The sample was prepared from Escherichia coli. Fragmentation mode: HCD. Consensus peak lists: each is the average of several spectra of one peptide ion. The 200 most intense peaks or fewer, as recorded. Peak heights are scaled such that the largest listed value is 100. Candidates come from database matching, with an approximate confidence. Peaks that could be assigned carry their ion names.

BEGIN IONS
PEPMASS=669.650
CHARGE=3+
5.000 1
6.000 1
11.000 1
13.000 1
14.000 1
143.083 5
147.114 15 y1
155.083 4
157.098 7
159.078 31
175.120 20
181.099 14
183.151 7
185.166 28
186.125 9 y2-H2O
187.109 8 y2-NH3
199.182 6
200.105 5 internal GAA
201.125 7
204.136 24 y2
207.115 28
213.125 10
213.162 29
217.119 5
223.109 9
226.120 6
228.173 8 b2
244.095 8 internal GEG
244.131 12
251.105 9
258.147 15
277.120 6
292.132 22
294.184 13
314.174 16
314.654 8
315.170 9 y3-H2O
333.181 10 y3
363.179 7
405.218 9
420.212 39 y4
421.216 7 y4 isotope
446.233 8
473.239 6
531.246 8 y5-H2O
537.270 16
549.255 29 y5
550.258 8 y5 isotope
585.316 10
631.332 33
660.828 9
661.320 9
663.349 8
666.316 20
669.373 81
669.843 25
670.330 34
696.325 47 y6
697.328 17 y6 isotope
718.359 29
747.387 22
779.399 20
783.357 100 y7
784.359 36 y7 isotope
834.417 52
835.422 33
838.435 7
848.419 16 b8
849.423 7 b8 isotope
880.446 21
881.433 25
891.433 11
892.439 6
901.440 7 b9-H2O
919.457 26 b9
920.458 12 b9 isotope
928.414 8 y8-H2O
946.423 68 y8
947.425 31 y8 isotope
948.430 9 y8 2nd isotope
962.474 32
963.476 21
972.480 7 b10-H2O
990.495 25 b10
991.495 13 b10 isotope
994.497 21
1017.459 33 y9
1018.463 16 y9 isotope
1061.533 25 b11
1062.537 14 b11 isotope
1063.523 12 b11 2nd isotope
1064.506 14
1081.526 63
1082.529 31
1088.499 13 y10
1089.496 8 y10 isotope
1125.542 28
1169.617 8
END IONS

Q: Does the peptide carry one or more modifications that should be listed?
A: No, none.

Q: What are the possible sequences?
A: VKFTEGEGAAAYSFESEGK - 99%

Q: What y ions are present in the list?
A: y1, y2, y3, y4, y5, y6, y7, y8, y9 and y10.